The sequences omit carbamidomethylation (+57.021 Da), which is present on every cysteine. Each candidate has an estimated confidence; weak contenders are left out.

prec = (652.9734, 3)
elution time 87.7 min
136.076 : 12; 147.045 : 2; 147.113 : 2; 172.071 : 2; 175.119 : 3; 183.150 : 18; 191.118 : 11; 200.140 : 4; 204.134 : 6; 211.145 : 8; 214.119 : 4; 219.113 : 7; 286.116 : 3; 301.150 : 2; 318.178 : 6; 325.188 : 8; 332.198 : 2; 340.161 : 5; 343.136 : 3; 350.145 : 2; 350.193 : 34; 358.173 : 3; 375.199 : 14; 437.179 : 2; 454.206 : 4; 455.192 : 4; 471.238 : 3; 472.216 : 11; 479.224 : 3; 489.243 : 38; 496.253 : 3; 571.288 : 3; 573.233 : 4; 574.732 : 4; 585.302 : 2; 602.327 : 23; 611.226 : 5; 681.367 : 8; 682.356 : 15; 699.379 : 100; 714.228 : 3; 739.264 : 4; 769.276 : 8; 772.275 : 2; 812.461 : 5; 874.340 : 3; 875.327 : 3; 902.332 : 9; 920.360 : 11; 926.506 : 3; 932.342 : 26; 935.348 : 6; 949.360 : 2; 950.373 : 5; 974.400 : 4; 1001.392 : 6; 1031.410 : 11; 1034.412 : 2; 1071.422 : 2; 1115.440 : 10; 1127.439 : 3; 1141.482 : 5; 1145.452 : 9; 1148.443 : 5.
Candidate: AFLASPEYVNLPINGNGK with an iron(III) ion in place of three protons (+52.911 Da) (unlocalised)
Certainty: 0.90
Close rivals: -
Source protein: Glutathione S-transferase P (GSTP1, P09211) | Position in protein: 192-209 | Organism: Homo sapiens | Measured neutral mass: 1955.898 Da
Marked peaks:
- y1+ +K, 147.113
- y2+ +G, 204.134
- y3+ +N, 318.178
- y4+ +G, 375.199
- y5+ +N, 489.243
- y6+ +I, 602.327
- y7+ +P, 699.379
- y7++, 350.193
- y8+ +L, 812.461
- y9+ +N, 926.506
- b2+ +AF, 219.113
- b3+ +L, 332.198
- b7+, 769.276
- b8+ +Y, 932.342
- b9+ +V, 1031.410
- b10+ +N, 1145.452
- y3-NH3+, 301.150
- y4-NH3+, 358.173
- y5-NH3+, 472.216
- y6-NH3+, 585.302
- y7-NH3+, 682.356
- b10-H2O+, 1127.439
- a2+, 191.118
- int(NG), 172.071
- int(LP-CO), 183.150
- int(LP), 211.145
- int(VN), 214.119
- int(NGN), 286.116
- int(NLP), 325.188
- int(NGNG), 343.136
- int(PINGN), 496.253
- immonium Y, 136.076

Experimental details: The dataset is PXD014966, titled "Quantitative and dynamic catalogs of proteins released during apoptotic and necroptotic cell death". Organism(s): Homo sapiens. Sample conditions: time: 3 h; method: label-free. Cleaved with trypsin. Peptide fragmentation: HCD.